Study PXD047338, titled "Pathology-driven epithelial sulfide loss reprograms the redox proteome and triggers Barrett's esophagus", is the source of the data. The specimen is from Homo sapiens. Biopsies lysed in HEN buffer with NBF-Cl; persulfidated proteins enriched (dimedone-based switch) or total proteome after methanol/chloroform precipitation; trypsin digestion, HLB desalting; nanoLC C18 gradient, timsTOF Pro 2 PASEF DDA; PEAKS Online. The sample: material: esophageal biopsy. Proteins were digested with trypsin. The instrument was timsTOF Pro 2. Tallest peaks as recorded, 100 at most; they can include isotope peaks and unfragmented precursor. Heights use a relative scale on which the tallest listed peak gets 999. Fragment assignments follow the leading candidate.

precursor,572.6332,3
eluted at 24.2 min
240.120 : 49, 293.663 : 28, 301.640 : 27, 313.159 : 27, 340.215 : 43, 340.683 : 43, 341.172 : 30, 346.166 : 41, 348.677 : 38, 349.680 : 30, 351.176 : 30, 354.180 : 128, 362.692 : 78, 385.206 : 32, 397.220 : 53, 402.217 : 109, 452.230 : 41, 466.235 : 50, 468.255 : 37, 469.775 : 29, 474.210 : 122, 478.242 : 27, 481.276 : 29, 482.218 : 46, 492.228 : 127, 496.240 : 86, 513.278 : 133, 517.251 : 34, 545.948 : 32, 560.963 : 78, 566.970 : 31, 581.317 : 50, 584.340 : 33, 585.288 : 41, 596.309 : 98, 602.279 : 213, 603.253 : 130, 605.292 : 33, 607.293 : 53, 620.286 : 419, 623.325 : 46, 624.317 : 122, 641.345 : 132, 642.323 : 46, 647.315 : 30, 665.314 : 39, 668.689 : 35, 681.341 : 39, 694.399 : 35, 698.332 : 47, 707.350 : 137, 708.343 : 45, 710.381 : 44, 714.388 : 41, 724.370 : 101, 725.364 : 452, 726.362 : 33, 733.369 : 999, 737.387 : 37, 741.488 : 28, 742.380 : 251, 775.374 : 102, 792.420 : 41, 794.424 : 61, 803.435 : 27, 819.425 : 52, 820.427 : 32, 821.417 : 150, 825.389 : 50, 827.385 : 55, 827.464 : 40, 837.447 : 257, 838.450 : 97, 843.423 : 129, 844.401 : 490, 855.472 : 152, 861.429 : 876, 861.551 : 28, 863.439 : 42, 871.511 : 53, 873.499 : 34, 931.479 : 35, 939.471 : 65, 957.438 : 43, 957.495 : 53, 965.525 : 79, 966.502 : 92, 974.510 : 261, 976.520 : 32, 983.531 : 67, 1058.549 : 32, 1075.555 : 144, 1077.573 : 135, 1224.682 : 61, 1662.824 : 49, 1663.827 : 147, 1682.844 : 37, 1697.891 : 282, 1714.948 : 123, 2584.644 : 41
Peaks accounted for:
733.369  y6
861.429  y7
844.401  y7-NH3
725.364  b6-NH3
620.286  y5
974.510  y8
837.447  b7-H2O
742.380  b6
602.279  y5-H2O
855.472  b7
1075.555  y9
513.278  b4
641.345  b5
603.253  y5-NH3
843.423  y7-H2O
492.228  y4
624.317  b5-NH3
474.210  y4-H2O
724.370  b6-H2O
838.450  b7-H2O isotope
966.502  b8-NH3
965.525  b8-H2O
362.692  b6-H2O^2
983.531  b8
794.424  y13^2
1224.682  b10
957.495  y8-NH3
623.325  b5-H2O
346.166  y3-NH3
714.388  a6
726.362  b6-NH3 isotope
1058.549  y9-NH3
566.970  prec-NH3^3
301.640  y5-H2O^2
Candidates:
1. QKQQQTLQLQEESK	99%
Modifications: none
Formula: C71H122N22O27
Precursor error: -4.2 ppm
Cleavages seen: 8 of 13
Observed mass: 1714.878 Da
Stretches of unproven order: K2-Q4, E11-K14